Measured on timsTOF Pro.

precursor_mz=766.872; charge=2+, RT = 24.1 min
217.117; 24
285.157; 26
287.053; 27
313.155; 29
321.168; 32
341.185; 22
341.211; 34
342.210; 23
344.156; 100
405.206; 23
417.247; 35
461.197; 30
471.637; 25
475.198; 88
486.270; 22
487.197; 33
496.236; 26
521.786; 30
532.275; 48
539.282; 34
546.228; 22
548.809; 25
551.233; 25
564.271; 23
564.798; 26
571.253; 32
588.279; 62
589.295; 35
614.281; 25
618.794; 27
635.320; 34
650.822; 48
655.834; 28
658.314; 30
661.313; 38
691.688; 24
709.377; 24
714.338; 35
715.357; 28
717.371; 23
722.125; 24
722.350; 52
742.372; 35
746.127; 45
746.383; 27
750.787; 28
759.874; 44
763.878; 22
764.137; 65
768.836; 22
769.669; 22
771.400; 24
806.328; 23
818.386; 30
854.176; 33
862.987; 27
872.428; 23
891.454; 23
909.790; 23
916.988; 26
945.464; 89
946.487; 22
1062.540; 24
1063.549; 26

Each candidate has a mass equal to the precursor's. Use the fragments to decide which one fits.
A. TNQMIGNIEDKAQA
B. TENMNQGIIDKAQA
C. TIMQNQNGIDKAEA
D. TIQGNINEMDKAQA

Option A.

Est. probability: 0.99
Fragment assignments: 285.157 int(IGN), 344.156 b(3), 417.247 y(4), 475.198 b(4), 532.275 y(5), 571.253 b(5)-NH3, 588.279 b(5), 614.281 b(11)-NH3 2+, 650.822 y(12)-NH3 2+, 658.314 b(12) 2+, 661.313 y(6), 722.350 b(13) 2+, 872.428 b(8), 945.464 y(9)